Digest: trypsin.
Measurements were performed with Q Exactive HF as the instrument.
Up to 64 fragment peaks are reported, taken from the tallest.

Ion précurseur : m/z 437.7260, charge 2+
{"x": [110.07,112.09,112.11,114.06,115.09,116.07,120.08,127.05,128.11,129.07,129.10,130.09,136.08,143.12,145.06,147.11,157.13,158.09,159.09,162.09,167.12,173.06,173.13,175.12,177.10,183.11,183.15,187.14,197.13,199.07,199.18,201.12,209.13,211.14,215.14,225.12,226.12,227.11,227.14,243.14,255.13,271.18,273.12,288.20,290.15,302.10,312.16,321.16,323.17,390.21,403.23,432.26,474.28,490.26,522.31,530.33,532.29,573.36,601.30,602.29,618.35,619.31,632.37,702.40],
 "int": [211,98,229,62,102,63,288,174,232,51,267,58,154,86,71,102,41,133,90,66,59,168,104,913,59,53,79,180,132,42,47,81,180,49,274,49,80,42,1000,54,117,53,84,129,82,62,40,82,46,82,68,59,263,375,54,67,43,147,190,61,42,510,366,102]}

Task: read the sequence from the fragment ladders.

The precursor appears at m/z 437.7260 with charge 2+; its neutral mass is 873.437 Da.

y series | from C-terminus | start H2O + H+ (19.018):
y1 175.12: +156.10 = R
y2 288.20: +113.08 = L/I
y3 474.28: +186.08 = W
y5 702.40: +228.12 = a gap that could be D + L/I, or E + V
Beyond the last y ion, up to the whole peptide (MH+): 172.04 = a gap that could be D + G

b series (read from the N-terminus; start 1.007, a proton):
b2 173.06: +172.05 = a gap that could be D + G
b3 302.10: +129.04 = E

From b 302.10, y 474.28 and the neutral mass: 99.07 = V

That gives <172.05>EVWLR; these steps do not settle the rest. Mass does not tell L from I, so L stands for either.

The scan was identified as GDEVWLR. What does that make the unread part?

GD accounts for the 172.05 gap (calc. 172.048).
Whole peptide: calculated 873.434 Da, measured 873.437.

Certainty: 98%
Labelled peaks: 175.12 [y1], 288.20 [y2], 474.28 [y3], 702.40 [y5], 173.06 [b2], 302.10 [b3], 158.09 [y1-NH3], 271.18 [y2-NH3], 145.06 [a2], 112.09 [imm R-NH3], 159.09 [imm W]